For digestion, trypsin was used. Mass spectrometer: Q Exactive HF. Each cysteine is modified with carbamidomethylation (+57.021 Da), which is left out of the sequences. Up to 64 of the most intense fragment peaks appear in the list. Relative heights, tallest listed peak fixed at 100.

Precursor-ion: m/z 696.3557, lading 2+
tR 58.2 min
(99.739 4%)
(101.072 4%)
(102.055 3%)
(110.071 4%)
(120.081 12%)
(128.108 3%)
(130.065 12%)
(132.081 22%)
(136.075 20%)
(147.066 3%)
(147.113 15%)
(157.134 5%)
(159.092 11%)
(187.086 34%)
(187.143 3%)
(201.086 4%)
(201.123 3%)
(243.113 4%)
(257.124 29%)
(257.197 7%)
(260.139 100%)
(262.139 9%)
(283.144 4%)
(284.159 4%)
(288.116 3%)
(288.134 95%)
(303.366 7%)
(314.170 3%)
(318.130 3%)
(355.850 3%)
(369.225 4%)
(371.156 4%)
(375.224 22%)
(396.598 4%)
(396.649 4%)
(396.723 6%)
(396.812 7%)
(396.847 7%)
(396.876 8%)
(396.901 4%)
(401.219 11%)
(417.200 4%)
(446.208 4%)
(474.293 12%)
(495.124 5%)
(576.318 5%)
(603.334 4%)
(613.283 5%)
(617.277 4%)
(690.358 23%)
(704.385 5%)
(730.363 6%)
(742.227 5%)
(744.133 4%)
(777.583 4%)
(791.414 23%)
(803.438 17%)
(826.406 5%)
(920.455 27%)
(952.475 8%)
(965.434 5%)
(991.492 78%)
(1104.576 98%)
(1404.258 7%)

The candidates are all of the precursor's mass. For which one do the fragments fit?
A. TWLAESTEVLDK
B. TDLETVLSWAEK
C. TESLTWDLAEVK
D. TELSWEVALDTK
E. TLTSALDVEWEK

Answer: A
Matched fragment ions of the b and y series: 12 for A, 1 for B, 3 for C, 1 for D and 2 for E.

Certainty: 99%
Fragment annotation:
y_1+ 147.113
y_2+ 262.139
y_3+ 375.224
y_4+ 474.293
y_5+ 603.334
y_6+ 704.385
y_7+ 791.414
y_8+ 920.455
y_9+ 991.492
y_10+ 1104.576
b_2+ 288.134
b_3+ 401.219
a_2+ 260.139
int. AE 201.086
int. AES 288.116
int. LAE 314.170
int. EST 318.130
int. STEV 417.200
imm(E) 102.055
imm(W) 159.092